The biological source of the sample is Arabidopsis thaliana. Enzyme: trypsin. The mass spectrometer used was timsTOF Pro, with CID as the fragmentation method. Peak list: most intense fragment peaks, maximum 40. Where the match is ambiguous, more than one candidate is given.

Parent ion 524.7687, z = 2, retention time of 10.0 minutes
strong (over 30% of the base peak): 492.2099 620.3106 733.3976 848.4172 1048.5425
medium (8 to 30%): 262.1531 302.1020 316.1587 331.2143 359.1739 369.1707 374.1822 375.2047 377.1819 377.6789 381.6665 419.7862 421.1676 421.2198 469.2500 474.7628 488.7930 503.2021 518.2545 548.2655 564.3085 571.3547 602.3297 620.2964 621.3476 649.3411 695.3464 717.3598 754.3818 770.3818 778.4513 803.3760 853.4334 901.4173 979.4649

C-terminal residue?
Arginine, i.e. R.

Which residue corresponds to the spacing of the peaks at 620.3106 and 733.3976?
The spacing of 113.0870 matches leucine or isoleucine (L/I), whose residue mass is 113.0841.

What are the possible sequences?
TVDIKDDSR
Match confidence: 0.99

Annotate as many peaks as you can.
262.15 is y2, 377.18 is y3, 492.21 is y4, 620.31 is y5, 733.40 is y6, 848.42 is y7, 359.17 is y3-H2O, 1048.54 is precursor

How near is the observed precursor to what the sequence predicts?
A theoretical m/z of 524.7671 puts the error at +3.0 ppm.

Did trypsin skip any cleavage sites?
1 skipped, after K5.